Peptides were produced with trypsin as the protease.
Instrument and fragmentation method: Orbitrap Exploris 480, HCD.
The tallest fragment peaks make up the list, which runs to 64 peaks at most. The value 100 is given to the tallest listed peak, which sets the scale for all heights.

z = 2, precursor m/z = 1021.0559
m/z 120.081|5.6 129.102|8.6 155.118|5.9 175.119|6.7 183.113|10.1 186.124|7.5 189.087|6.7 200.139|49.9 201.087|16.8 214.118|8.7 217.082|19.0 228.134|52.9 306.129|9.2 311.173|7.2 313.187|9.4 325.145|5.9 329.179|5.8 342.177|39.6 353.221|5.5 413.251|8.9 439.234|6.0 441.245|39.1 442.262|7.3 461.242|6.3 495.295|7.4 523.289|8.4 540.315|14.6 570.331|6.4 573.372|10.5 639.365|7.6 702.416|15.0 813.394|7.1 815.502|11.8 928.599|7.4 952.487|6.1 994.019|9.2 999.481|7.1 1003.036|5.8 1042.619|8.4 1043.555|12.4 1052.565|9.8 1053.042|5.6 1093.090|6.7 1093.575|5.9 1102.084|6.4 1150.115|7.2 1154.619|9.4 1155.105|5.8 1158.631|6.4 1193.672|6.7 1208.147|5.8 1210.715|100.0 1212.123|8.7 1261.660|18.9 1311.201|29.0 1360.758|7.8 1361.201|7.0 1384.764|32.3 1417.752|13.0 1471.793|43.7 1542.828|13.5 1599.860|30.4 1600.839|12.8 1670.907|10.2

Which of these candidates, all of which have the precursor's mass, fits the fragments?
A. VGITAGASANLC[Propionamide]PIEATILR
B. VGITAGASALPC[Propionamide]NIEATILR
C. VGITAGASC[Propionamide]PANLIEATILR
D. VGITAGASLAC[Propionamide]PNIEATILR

Candidate C, VGITAGASC[Propionamide]PANLIEATILR. Ion types: b and y; matched: 11 for A, 11 for B, 15 for C and 11 for D.

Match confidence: 90%
Marked peaks:
y1 175.119
y5 573.372
y6 702.416
y7 815.502
y8 928.599
y9 1042.619
y11 1210.715
y12 1384.764
y13 1471.793
y14 1542.828
y15 1599.860
y16 1670.907
b5 442.262
b7 570.331
b11 999.481
y11-NH3 1193.672
b4-H2O 353.221
b9-H2O 813.394
a2 129.102